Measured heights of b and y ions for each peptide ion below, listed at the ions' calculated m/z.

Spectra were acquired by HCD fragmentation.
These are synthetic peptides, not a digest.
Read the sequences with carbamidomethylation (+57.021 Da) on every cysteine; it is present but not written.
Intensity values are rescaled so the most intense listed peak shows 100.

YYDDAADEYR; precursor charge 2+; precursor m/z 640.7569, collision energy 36
954.380  100 <y(8)>; 724.326  57 <y(6)>; 839.353  47 <y(7)>; 467.225  41 <y(3)>; 338.182  37 <y(2)>;
1117.443  26 <y(9)>; 653.289  25 <y(5)>; 175.119  19 <y(1)>; 582.252  15 <y(4)>; 327.134  7 <b(2)>;
442.161  4 <b(3)>

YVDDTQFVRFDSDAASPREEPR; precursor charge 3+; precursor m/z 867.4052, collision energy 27
272.172  100 <y(2)>; 1165.022  77 <b(20)^2>; 506.762  60 <y(9)^2>; 607.792  27 <y(11)^2>; 1588.691  10 <b(13)>;
1386.632  6 <b(11)>; 175.119  5 <y(1)>; 1100.501  4 <b(19)^2>; 263.139  3 <b(2)>; 401.214  3 <y(3)>;
738.839  2 <y(13)^2>; 392.209  1 <y(6)^2>; 665.305  1 <y(12)^2>; 869.368  1 <b(7)>; 1213.548  1 <b(21)^2>

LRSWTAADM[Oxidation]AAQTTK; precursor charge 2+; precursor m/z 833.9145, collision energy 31
901.453  100 <b(8)>; 349.208  75 <y(3)>; 248.160  62 <y(2)>; 147.113  56 <y(1)>; 1190.562  56 <b(11)>;
766.376  38 <y(7)>; 477.267  31 <y(4)>; 524.748  31 <b(9)^2>; 548.304  31 <y(5)>; 1318.621  31 <b(12)>;
560.266  19 <b(10)^2>; 659.814  19 <b(12)^2>; 715.389  19 <b(6)>; 786.426  19 <b(7)>; 1119.525  19 <b(10)>;
1419.669  19 <b(13)>; 270.192  12 <b(2)>; 710.338  12 <b(13)^2>

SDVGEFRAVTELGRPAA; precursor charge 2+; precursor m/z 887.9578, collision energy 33
786.928  100 <y(15)^2>; 759.389  25 <b(14)^2>; 644.362  19 <y(12)^2>; 258.145  14 <y(3)>; 584.352  9 <y(6)>;
984.547  7 <y(10)>; 814.442  6 <y(8)>; 1191.564  6 <b(11)>; 913.510  4 <y(9)>; 471.267  3 <y(5)>;
791.368  3 <b(7)>; 203.066  2 <b(2)>; 359.156  2 <b(4)>; 488.199  2 <b(5)>; 713.394  2 <y(7)>;
737.394  2 <y(14)^2>; 843.434  2 <b(16)^2>; 961.474  2 <b(9)>; 1304.648  2 <b(12)>; 1361.670  2 <b(13)>;
302.135  1 <b(3)>

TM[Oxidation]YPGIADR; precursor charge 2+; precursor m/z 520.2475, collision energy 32
628.341  100 <y(6)>; 791.405  61 <y(7)>; 249.090  54 <b(2)>; 175.119  23 <y(1)>; 531.289  13 <y(5)>;
314.674  10 <y(6)^2>; 412.154  6 <b(3)>; 361.183  4 <y(3)>; 396.206  4 <y(7)^2>; 290.146  1 <y(2)>

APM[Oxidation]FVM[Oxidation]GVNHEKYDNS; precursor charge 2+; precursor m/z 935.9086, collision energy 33
463.201  100 <b(4)>; 626.278  91 <y(5)>; 1162.512  79 <y(10)>; 1245.539  79 <b(11)>; 169.097  70 <b(2)>;
316.133  64 <b(3)>; 892.380  63 <y(7)>; 1309.548  63 <y(11)>; 562.269  62 <b(5)>; 1006.422  57 <y(8)>;
755.321  50 <y(6)>; 220.093  32 <y(2)>; 900.390  31 <y(15)^2>; 826.366  27 <b(14)^2>; 1408.616  26 <y(12)>;
498.183  21 <y(4)>; 1555.685  19 <y(13)>; 883.387  17 <b(15)^2>; 709.305  13 <b(6)>; 1105.491  13 <y(9)>;
687.321  12 <b(12)^2>; 766.326  12 <b(7)>; 778.346  12 <y(13)^2>; 865.395  12 <b(8)>; 768.852  11 <b(13)^2>;
335.120  9 <y(3)>; 979.438  8 <b(9)>; 623.273  7 <b(11)^2>; 1116.496  7 <b(10)>

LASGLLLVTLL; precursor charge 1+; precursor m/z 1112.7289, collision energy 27
555.350  100 <b(6)>; 668.434  83 <b(7)>; 767.503  49 <b(8)>; 442.266  40 <b(5)>; 868.550  27 <b(9)>;
981.634  10 <b(10)>; 329.182  9 <b(4)>; 346.234  3 <y(3)>; 558.386  3 <y(5)>; 245.186  2 <y(2)>;
671.470  2 <y(6)>